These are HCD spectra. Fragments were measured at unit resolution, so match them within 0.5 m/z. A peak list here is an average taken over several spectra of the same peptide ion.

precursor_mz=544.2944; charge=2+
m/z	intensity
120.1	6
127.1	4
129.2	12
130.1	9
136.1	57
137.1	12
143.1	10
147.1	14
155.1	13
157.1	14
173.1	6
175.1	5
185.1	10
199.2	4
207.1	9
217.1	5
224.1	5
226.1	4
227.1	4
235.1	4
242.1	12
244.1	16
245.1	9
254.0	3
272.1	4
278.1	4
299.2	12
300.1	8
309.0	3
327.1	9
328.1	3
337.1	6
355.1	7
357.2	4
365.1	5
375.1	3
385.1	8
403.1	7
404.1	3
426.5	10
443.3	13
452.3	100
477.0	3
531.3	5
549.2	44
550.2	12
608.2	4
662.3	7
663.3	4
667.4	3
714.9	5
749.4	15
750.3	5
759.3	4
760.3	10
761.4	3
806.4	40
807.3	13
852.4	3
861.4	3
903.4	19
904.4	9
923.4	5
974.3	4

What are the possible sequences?
IAPGSLPSSMK
Assignment confidence: firm, 99%

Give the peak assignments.
y4 or y9^2+ 452.3
y5 549.2
y8 806.4
y9 903.4
y7 749.4
y1 147.1
a2 157.1
y8 M+1 807.3
y9-H2O^2+ 443.3
y1-H2O 129.2
y5 M+1 550.2
b2 185.1
y9 M+1 904.4
y6 662.3
y5-H2O 531.3
b10-H2O 923.4
y7 M+1 750.3
y3 365.1
y2 278.1
y6 M+1 663.3

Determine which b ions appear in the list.
b2.